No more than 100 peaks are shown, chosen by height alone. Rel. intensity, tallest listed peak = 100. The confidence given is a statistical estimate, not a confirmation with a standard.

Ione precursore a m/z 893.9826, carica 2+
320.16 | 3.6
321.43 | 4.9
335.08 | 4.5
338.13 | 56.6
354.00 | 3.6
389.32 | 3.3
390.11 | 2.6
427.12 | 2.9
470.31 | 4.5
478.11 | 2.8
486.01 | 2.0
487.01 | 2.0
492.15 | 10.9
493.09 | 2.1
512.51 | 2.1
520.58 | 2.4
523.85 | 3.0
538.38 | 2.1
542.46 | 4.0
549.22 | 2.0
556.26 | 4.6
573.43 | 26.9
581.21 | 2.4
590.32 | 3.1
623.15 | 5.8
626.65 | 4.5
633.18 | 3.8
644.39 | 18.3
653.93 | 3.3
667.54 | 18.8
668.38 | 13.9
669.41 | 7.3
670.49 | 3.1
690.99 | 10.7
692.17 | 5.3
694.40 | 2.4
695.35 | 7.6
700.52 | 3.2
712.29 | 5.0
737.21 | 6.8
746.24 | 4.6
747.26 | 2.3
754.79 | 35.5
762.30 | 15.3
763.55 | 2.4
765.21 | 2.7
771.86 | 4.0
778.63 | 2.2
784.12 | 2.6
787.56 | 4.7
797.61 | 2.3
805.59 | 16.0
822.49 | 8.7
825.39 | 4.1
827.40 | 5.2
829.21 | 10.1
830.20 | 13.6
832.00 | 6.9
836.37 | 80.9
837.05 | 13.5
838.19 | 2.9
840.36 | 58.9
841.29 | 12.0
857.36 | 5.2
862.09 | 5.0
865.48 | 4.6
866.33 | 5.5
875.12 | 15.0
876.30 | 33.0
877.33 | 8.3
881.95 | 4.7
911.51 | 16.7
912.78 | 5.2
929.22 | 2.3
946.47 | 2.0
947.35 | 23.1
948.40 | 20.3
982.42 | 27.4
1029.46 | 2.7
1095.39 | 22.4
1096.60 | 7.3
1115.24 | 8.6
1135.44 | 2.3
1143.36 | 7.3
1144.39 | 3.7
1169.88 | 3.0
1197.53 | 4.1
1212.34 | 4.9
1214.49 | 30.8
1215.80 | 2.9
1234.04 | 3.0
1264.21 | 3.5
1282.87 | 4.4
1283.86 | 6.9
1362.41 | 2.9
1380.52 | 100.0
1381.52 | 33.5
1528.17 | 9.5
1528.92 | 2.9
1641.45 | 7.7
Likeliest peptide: DYKPSTLAAPVAPSELK
How sure: 99%
Also possible: nothing close
Error: -0.3 ppm
Matched intensity: 56%
Backbone bonds with an ion: 9 of 16
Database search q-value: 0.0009
Stretches of unproven order: P4-T6, P10-V11, P13-K17
Fragment matches: y5 at 573.43, y6 at 644.39, y8 at 840.36, y9 at 911.51, y10 at 982.42, y10++ at 492.15, y11 at 1095.39, y14 at 1380.52, y15++ at 754.79, y16++ at 836.37, b8 at 876.30, b9 at 947.35, b11 at 1143.36, b12 at 1214.49, y5-NH3 at 556.26, y8-H2O at 822.49, b4-H2O at 486.01, b12-NH3 at 1197.53, y14++ or b14-H2O++ at 690.99, y8 isotope at 841.29, b8 isotope at 877.33, b11 isotope at 1144.39, y14 isotope at 1381.52

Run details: The sample material stems from Oryza sativa. Experimental condition: material: undifferentiated cultured cells; extract: tryptic digest; fraction: SCX fraction 2. Digestion was done with trypsin. Spectrometer: LTQ Orbitrap. Fragments were measured at unit resolution, so match them within 0.5 m/z.